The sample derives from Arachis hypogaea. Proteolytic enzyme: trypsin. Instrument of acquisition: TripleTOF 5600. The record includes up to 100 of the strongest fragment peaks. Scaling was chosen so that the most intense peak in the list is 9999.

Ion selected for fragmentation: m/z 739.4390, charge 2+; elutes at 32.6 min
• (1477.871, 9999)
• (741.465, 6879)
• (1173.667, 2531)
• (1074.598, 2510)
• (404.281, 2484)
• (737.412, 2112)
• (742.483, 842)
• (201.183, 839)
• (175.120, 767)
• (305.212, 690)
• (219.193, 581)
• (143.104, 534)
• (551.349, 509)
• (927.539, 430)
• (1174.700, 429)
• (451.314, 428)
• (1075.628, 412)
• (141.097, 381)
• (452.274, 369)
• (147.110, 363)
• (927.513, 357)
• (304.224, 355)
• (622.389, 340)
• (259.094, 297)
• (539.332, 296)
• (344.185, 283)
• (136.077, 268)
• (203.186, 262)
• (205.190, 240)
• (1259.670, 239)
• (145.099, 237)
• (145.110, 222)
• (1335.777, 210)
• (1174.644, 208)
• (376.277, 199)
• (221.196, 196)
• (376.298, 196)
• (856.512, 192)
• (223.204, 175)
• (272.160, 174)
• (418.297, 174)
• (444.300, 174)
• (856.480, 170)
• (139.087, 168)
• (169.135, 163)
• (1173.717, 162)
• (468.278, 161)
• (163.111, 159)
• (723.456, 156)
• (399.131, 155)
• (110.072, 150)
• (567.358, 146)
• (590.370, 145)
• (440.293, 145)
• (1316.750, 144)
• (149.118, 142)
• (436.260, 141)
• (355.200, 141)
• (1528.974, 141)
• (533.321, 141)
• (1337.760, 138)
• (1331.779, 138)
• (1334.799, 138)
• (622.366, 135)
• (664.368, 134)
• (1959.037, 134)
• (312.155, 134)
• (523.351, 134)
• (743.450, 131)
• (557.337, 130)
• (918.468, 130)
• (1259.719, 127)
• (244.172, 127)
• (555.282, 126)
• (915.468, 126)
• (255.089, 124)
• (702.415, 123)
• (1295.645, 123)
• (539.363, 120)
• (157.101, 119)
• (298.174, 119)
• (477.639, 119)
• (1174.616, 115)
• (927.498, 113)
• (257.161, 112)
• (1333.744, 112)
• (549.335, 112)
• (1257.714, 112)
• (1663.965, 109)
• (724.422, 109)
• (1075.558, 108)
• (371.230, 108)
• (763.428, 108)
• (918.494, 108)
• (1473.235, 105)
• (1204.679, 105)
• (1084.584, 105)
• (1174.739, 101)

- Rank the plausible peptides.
  [+304.2054]-VFADPVTGLVR, 0.99

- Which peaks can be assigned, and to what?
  {"y1": 175.120, "y4": 444.300, "y7": 741.465, "y7(2+)": 371.230, "y8": 856.480, "y9": 927.513, "y10": 1074.598, "b1": 404.281, "b2": 551.349, "b3": 622.389, "b4": 737.412, "b9": 1204.679, "y2-NH3": 257.161, "y7-H2O": 723.456, "y7-NH3": 724.422, "a2": 523.351, "precursor": 1477.871, "int. TGL": 272.160, "int. PVT": 298.174, "int. DPV": 312.155, "int. PVTG": 355.200, "intact tag": 305.212}

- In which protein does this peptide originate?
  Single-stranded DNA-binding protein (Ahy_B03g065518, A0A445A1U9), residues 169 to 179; number of other genes with the same peptide: 1.

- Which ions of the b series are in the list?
  b1, b2, b3, b4 and b9.

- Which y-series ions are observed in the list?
  y1, y4, y7, y8, y9 and y10.